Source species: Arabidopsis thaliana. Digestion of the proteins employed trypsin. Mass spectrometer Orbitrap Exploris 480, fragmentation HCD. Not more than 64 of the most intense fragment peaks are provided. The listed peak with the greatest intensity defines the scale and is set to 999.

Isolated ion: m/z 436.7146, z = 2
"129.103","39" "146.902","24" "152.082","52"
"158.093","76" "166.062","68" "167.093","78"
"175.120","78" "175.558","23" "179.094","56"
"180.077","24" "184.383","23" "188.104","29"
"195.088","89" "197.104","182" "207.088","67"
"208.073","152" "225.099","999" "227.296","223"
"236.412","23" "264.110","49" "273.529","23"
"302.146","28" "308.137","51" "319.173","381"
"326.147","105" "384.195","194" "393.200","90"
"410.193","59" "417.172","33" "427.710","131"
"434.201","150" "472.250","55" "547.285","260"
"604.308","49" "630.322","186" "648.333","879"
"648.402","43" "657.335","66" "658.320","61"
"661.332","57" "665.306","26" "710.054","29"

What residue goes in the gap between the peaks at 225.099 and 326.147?
The spacing comes out at 101.048. That corresponds to threonine (T), residue mass 101.048.

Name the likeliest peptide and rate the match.
SHTIDSGR (confidence 0.99)

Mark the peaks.
ion	m/z
y1	175.120
y3	319.173
y4	434.201
y5	547.285
y6	648.333
y7++	393.200
b2	225.099
b3	326.147
y1-NH3	158.093
y3-NH3	302.146
y4-NH3	417.172
y6-H2O	630.322
y7-H2O++	384.195
b2-H2O	207.088
b3-H2O	308.137
a2	197.104
precursor-H2O++	427.710

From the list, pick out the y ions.
y1, y3, y4, y5, y6 and y7.

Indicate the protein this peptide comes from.
GDP-mannose 4,6 dehydratase 2 (MUR1, P93031), residues 146 to 153.

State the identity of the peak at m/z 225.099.
The annotation at m/z 225.099 is b2, which stands for the first 2 residues (SH), charge 1+.